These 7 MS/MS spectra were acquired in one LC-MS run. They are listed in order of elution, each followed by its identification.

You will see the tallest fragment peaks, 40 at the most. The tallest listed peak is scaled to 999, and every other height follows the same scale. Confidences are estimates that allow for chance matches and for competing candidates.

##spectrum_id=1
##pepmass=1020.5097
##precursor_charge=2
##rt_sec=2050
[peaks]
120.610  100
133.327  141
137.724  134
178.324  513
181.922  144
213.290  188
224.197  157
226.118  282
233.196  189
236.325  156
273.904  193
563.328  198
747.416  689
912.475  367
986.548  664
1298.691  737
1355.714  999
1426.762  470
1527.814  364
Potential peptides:
1) ESPQATAGPSQPAAPSPPPPR 90%
Elemental formula: C88H138N26O30
Precursor error: -1.2 ppm
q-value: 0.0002
Source protein: Early meiotic induction protein 1 (FGENESH: predicted gene_6.154, A0A0K3CJN1)
Species: Rhodotorula toruloides
Order taken from the database: E1-S2, P3-A5, P9-Q11, P12-A14, P15-S16, P17-R21
Interpreted peaks: 563.328 y5 | 747.416 y7 | 986.548 y10 | 1298.691 y13 | 1355.714 y14 | 1426.762 y15 | 1527.814 y16 | 912.475 y19(2+) | 226.118 internal PQ

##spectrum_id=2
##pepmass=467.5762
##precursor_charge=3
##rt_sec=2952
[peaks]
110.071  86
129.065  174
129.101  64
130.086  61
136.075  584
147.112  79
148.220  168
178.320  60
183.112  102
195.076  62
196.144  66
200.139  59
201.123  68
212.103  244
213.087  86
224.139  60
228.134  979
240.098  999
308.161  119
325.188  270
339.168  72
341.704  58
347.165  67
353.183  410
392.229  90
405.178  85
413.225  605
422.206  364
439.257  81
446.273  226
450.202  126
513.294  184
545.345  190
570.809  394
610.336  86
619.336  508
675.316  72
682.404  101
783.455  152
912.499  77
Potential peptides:
1) YPDLETHVSALR 99%
Elemental formula: C62H97N17O20
Precursor error: -2.0 ppm
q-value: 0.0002
Order taken from the database: S9-R12
Interpreted peaks: 446.273 y4 | 545.345 y5 | 682.404 y6 | 341.704 y6(2+) | 783.455 y7 | 392.229 y7(2+) | 912.499 y8 | 513.294 y9(2+) | 570.809 y10(2+) | 619.336 y11(2+) | 413.225 y11(3+) | 610.336 y11-H2O(2+) | 110.071 immonium H | 136.075 immonium Y

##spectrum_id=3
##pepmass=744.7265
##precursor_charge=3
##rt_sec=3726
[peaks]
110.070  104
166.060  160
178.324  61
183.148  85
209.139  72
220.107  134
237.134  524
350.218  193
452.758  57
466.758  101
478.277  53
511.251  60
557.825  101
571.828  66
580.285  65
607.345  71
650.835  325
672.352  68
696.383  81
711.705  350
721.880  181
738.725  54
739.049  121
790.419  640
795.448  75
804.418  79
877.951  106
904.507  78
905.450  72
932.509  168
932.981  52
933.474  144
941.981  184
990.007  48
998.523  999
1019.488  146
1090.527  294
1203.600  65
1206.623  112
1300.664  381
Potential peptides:
1) VHLQFLGHPIANDPIYQNR 99%
Elemental formula: C102H154N30O27
Precursor error: -1.0 ppm
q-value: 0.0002
Order taken from the database: L6-G7, P14-I15, Y16-R19
Interpreted peaks: 580.285 y4 | 790.419 y6 | 905.450 y7 | 1019.488 y8 | 1090.527 y9 | 1203.600 y10 | 1300.664 y11 | 650.835 y11(2+) | 804.418 y14(2+) | 877.951 y15(2+) | 941.981 y16(2+) | 998.523 y17(2+) | 711.705 y18(3+) | 237.134 b2 | 350.218 b3 | 478.277 b4 | 795.448 b7 | 932.509 b8 | 466.758 b8(2+) | 571.828 b10(2+) | 607.345 b11(2+) | 721.880 b13(2+) | 932.981 y16-H2O(2+) | 933.474 y16-NH3(2+) | 990.007 y17-NH3(2+) | 209.139 a2 | 738.725 parent-H2O(3+) | 739.049 parent-NH3(3+) | 511.251 internal PIAND | 110.070 immonium H

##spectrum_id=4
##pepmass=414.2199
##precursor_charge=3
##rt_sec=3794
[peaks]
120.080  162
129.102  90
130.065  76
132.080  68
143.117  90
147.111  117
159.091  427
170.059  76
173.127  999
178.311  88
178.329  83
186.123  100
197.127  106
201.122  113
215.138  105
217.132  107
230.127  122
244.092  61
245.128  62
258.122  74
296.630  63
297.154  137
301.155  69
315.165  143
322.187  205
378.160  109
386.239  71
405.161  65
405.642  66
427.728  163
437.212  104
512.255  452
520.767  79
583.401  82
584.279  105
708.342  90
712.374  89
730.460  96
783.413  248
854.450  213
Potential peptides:
1) SLWAAEHWLK 99%
Elemental formula: C60H85N15O14
Precursor error: -1.7 ppm
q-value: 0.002
Source protein: BY PROTMAP: gi|647394883|emb|CDR36117.1| RHTO0S01e14576g1_1 [Rhodosporidium toruloides] (FGENESH: predicted gene_1.206, A0A0K3C7C5)
Species: Rhodotorula toruloides
Order taken from the database: S1-L2, E6-L9
Interpreted peaks: 147.111 y1 | 712.374 y5 | 783.413 y6 | 854.450 y7 | 427.728 y7(2+) | 520.767 y8(2+) | 201.122 b2 | 129.102 y1-H2O | 512.255 y8-NH3(2+) | 173.127 a2 | 230.127 internal WA-CO | 258.122 internal WA | 159.091 immonium W

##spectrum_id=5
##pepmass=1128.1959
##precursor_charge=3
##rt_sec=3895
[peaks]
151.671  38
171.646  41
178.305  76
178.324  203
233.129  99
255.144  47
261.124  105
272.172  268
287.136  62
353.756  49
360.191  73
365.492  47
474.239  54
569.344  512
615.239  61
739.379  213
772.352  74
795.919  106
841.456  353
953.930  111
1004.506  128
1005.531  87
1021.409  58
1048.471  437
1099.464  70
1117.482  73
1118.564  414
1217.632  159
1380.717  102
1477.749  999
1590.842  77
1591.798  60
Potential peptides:
1) QGSSANSSTNSIDEQTGQLPYVNYGSQPSLPR 90%
Elemental formula: C141H220N42O55
Precursor error: -1.5 ppm
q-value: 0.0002
Order taken from the database: Q1-Q18, P20-Y21, N23-Y24, G25-Q27, P28-L30, P31-R32
Interpreted peaks: 272.172 y2 | 569.344 y5 | 841.456 y8 | 1118.564 y10 | 1217.632 y11 | 1477.749 y13 | 739.379 y13(2+) | 1590.842 y14 | 795.919 y14(2+) | 255.144 y2-NH3 | 615.239 b7-NH3 | 1117.482 b12-NH3 | 233.129 internal PY-CO | 261.124 internal PY | 287.136 internal QTG | 360.191 internal PYV | 474.239 internal PYVN

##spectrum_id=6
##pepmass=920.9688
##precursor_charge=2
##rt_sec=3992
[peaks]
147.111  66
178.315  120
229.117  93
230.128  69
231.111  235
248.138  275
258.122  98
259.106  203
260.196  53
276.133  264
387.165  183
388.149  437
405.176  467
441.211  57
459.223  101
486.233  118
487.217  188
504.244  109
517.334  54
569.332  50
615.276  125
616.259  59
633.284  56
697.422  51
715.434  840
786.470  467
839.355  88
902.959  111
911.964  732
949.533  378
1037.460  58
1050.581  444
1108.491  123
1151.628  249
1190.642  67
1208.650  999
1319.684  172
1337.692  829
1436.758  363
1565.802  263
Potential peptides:
1) QFEVEGTTYAPTGSLLK 99%
Elemental formula: C83H129N19O28
Precursor error: -1.3 ppm
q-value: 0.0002
Order taken from the database: Q1-F2, P11-T12, G13-L15
Interpreted peaks: 147.111 y1 | 260.196 y2 | 517.334 y5 | 715.434 y7 | 786.470 y8 | 949.533 y9 | 1050.581 y10 | 1151.628 y11 | 1208.650 y12 | 1337.692 y13 | 1436.758 y14 | 1565.802 y15 | 276.133 b2 | 405.176 b3 | 504.244 b4 | 633.284 b5 | 697.422 y7-H2O | 1190.642 y12-H2O | 1319.684 y13-H2O | 258.122 b2-H2O | 259.106 b2-NH3 | 387.165 b3-H2O | 388.149 b3-NH3 | 486.233 b4-H2O | 487.217 b4-NH3 | 615.276 b5-H2O | 616.259 b5-NH3 | 1037.460 b9-H2O | 1108.491 b10-H2O | 248.138 a2 | 911.964 parent-H2O(2+) | 229.117 internal EV | 569.332 internal PTGSLL

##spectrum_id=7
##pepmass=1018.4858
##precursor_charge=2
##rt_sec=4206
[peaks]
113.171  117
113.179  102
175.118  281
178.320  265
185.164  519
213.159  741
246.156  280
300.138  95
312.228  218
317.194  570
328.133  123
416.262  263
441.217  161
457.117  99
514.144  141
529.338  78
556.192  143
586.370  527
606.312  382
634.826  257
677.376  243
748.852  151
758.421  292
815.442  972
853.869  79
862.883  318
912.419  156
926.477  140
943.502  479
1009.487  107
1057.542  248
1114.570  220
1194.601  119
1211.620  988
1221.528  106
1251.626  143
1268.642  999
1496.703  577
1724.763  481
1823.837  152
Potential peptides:
1) VLVC(+125.05)C(+125.05)GPGNQGGDGLVAAR 99%
Elemental formula: C85H138N26O28S2
Precursor error: -2.2 ppm
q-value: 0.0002
Order taken from the database: V1-L2, G12-D13, G14-L15
Interpreted peaks: 175.118 y1 | 246.156 y2 | 317.194 y3 | 416.262 y4 | 586.370 y6 | 758.421 y8 | 815.442 y9 | 943.502 y10 | 1057.542 y11 | 1114.570 y12 | 1211.620 y13 | 606.312 y13(2+) | 1268.642 y14 | 634.826 y14(2+) | 1496.703 y15 | 748.852 y15(2+) | 1724.763 y16 | 862.883 y16(2+) | 1823.837 y17 | 912.419 y17(2+) | 213.159 b2 | 312.228 b3 | 1221.528 b10 | 926.477 y10-NH3 | 1194.601 y13-NH3 | 1251.626 y14-NH3 | 853.869 y16-H2O(2+) | 185.164 a2 | 1009.487 parent-H2O(2+) | 300.138 internal VC(+125.05)-CO | 328.133 internal VC(+125.05) | 441.217 internal LVC(+125.05) | 514.144 internal C(+125.05)C(+125.05)G | 556.192 internal VC(+125.05)C(+125.05)

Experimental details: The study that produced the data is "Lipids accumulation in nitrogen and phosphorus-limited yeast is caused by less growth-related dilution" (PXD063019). The study covers Yarrowia lipolytica and Rhodotorula toruloides. The study tests whether lipid accumulation in nitrogen- or phosphorus-limited oleaginous yeasts comes from higher lipid biosynthetic flux or from less dilution by growth, using 13C-glucose tracing and quantitative proteomics in Rhodotorula toruloides and Yarrowia lipolytica. These runs are label-free, absolute-quantification proteomics of R. toruloides lysate spiked with the UPS2 standard and fractionated by reverse-phase HPLC. Experimental condition: strain: IFO0880; material: cells; method: label-free data-dependent acquisition, Orbitrap Fusion Lumos. Protease for the digest: trypsin. Frag. method: HCD.